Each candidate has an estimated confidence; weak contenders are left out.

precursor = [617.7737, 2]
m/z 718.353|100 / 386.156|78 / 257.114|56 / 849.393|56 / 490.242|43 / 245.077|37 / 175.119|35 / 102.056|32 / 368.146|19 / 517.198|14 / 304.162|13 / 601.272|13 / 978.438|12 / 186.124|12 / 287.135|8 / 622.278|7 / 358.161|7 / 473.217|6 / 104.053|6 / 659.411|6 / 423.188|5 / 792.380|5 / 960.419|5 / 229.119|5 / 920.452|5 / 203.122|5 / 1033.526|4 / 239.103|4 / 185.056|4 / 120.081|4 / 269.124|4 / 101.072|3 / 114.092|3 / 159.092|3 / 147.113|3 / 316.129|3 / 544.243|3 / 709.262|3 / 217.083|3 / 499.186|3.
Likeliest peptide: (fo)-LDEMVEWER (85%)
Modifications: formylation on the N-terminus | Elemental formula: C53H79N13O19S | Calculated mass: 1233.5336 Da | Share of listed intensity explained: 89% | Backbone bonds with an ion: 6 of 8 | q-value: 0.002 | Source protein: Sodium stibogluconate resistance protein (Tb07.27E10.660, Q57ZF5) | Residues: 51-59 | Organism: Trypanosoma brucei | Measured neutral mass: 1233.533 Da | Residues the ladder does not order: L1-D2, V5-E6
Peak identities:
102.056  immonium E
104.053  immonium M
114.092  a1
159.092  immonium W
175.119  y1
217.083  internal DE-CO
229.119  a2
239.103  b2-H2O
245.077  internal DE
257.114  b2
287.135  y2-NH3
304.162  y2
316.129  internal EW
358.161  a3
368.146  b3-H2O
386.156  b3
473.217  y3-NH3
490.242  y3
499.186  b4-H2O
517.198  b4
544.243  internal VEWE
601.272  y4-H2O
718.353  y5
849.393  y6
960.419  y7-H2O
978.438  y7

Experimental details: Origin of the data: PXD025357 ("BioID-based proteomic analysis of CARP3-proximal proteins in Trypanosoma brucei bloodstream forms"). organism=Trypanosoma brucei. Sample details: material: cells; time: bloodstream form. Proteolysis: trypsin. Mass spectrometer used: Q Exactive. Where isotope peaks gave a fragment's charge, it was converted to its singly charged m/z.